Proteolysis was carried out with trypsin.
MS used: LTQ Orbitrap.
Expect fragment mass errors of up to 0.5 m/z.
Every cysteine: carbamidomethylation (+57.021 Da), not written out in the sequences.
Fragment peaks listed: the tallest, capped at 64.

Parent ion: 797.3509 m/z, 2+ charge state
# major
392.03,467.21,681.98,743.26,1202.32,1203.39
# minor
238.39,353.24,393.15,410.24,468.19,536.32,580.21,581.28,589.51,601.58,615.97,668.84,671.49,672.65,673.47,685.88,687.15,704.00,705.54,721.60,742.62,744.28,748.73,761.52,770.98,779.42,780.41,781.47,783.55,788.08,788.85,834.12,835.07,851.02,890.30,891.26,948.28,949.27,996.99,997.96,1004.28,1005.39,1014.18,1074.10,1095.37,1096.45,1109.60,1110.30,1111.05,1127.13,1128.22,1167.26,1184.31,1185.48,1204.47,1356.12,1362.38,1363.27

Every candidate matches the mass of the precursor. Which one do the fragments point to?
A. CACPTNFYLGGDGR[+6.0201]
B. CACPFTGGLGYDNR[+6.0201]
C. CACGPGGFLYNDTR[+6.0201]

A, that is, CACPTNFYLGGDGR[+6.0201].

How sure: 0.99
Peak labels:
353.24 y3
392.03 b3
410.24 y4
467.21 y5
468.19 y5 M+1
580.21 y6
581.28 y6 M+1
681.98 y12^2
687.15 b6-NH3
704.00 b6
743.26 y7
744.28 y7 M+1
788.08 precursor-H2O^2
834.12 b7-NH3
851.02 b7
890.30 y8
891.26 y8 M+1
1004.28 y9
1005.39 y9 M+1
1014.18 b8
1110.30 b9-NH3
1127.13 b9
1128.22 b9 M+1
1167.26 b10-NH3
1184.31 b10
1202.32 y11
1203.39 y11 M+1
1362.38 y12
1363.27 y12 M+1